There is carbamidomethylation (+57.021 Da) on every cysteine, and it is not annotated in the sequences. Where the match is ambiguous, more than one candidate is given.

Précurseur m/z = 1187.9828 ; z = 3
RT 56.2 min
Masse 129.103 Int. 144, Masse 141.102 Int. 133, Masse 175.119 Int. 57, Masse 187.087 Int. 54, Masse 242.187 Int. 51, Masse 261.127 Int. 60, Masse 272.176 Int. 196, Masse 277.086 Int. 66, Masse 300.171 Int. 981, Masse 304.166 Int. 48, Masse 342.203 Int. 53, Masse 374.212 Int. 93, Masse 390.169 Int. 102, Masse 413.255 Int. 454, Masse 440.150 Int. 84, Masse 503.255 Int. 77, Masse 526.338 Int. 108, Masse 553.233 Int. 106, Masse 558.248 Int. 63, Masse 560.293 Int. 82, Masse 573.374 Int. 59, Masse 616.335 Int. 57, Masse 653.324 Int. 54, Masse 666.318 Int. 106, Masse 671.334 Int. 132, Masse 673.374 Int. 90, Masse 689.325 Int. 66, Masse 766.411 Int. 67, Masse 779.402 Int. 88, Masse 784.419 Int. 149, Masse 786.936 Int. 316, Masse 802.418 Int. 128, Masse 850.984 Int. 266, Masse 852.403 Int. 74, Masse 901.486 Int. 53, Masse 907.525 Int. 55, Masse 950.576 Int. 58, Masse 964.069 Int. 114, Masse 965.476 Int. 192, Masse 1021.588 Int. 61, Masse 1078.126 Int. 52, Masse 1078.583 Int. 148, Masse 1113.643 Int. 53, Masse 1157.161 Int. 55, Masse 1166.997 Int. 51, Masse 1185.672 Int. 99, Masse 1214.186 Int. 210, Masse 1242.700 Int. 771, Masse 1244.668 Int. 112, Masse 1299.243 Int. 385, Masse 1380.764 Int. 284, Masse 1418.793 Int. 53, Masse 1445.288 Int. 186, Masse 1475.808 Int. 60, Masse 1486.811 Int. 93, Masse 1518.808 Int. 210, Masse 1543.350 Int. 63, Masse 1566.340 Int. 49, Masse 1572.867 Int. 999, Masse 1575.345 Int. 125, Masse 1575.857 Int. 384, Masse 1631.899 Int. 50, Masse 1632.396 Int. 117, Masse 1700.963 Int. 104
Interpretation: LWIIM(+15.99)EYLGGGSALDLLKPGPLEETYIATILR - confident, 99%
Modifications: oxidation on M5 | Chemical formula: C166H265N37O47S | Cleavages seen: 22 of 31 | Source protein: Serine/threonine-protein kinase 25 (STK25, O00506) | Position in protein: 91-122 | Organism: Homo sapiens | Order taken from the database: L1-W2, P21-E24, T25-I27, A28-L31
Marked peaks: 175.119 = y1 | 573.374 = y5 | 950.576 = y8 | 1418.793 = y12 | 1475.808 = y13 | 1572.867 = y14 | 786.936 = y14^2+ | 1700.963 = y15 | 850.984 = y15^2+ | 907.525 = y16^2+ | 964.069 = y17^2+ | 1021.588 = y18^2+ | 1078.126 = y19^2+ | 1113.643 = y20^2+ | 1157.161 = y21^2+ | 1185.672 = y22^2+ | 1214.186 = y23^2+ | 1242.700 = y24^2+ | 1299.243 = y25^2+ | 1380.764 = y26^2+ | 1445.288 = y27^2+ | 1518.808 = y28^2+ | 1575.345 = y29^2+ | 1631.899 = y30^2+ | 300.171 = b2 | 413.255 = b3 | 526.338 = b4 | 673.374 = b5 | 802.418 = b6 | 965.476 = b7 | 1486.811 = y28-CH4SO^2+ | 1543.350 = y29-CH4SO^2+ | 1566.340 = y29-H2O^2+ | 901.486 = b7-CH4SO | 272.176 = a2 | 242.187 = internal LK | 261.127 = internal IM(+15.99) | 277.086 = internal M(+15.99)E | 342.203 = internal LDL | 374.212 = internal IIM(+15.99) | 390.169 = internal IM(+15.99)E | 440.150 = internal M(+15.99)EY | 503.255 = internal IIM(+15.99)E | 553.233 = internal IM(+15.99)EY | 560.293 = internal WIIM(+15.99) | 1575.857 = y29^2+ iso1 | 1632.396 = y30^2+ iso1

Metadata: Species: Homo sapiens. Protein cleavage by trypsin. The experiment used HCD for fragmentation.